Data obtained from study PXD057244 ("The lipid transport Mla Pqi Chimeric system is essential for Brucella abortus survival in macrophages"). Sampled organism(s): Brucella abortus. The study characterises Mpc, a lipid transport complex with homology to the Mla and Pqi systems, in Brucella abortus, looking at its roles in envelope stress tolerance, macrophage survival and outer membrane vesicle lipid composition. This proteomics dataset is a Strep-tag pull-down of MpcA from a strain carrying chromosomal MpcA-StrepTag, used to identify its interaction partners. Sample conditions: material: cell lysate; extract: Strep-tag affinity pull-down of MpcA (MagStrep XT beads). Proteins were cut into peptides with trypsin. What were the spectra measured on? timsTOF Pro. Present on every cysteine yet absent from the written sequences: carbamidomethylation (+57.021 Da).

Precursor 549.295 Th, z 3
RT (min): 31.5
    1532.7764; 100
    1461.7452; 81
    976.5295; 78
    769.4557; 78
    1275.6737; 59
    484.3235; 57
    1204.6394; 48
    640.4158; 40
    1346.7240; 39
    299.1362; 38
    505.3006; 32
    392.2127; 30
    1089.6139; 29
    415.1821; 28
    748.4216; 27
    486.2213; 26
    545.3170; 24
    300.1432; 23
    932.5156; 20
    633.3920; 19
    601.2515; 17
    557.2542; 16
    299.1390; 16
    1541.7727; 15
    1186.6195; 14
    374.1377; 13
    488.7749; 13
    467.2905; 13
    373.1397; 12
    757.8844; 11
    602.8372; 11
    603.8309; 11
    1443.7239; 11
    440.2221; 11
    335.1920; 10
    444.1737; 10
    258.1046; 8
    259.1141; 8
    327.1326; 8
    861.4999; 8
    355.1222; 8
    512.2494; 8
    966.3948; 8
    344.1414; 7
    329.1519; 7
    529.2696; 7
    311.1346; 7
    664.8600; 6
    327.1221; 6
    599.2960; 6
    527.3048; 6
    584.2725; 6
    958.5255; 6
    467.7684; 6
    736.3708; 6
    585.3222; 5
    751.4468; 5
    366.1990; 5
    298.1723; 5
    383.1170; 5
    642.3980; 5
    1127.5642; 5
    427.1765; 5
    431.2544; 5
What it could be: {"IADAADIDIDKIGTSK": "99%"}
Modifications: none
Chemical formula: C70H120N18O27
Theoretical neutral mass: 1644.8570 Da
Backbone bonds with an ion: 13 of 15
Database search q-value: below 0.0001
Species: Brucella abortus
Neutral mass: 1644.863 Da
Order not fixed by the main ion series: T14-K16
What each peak is: y3 +TSK at 335.1920, y4 +G at 392.2127, y5 +I at 505.3006, y6 +K at 633.3920, y7 +D at 748.4216, y8 +I at 861.4999, y8^2 at 431.2544, y9 +D at 976.5295, y9^2 at 488.7749, y10 +I at 1089.6139, y10^2 at 545.3170, y11 +D at 1204.6394, y12 +A at 1275.6737, y13 +A at 1346.7240, y14 +D at 1461.7452, y15 +A at 1532.7764, b6 at 557.2542, y7-NH3^2 at 366.1990, y9-H2O at 958.5255, y11-H2O at 1186.6195, y13-H2O^2 at 664.8600, y14-H2O at 1443.7239, y15-H2O^2 at 757.8844, int ADID at 415.1821
Probably co-isolated: YYEGVPVIR (2+, m/z 548.30): b2 at 327.1326, y4 at 484.3235, y6 at 640.4158, y7 at 769.4557, y8 at 932.5156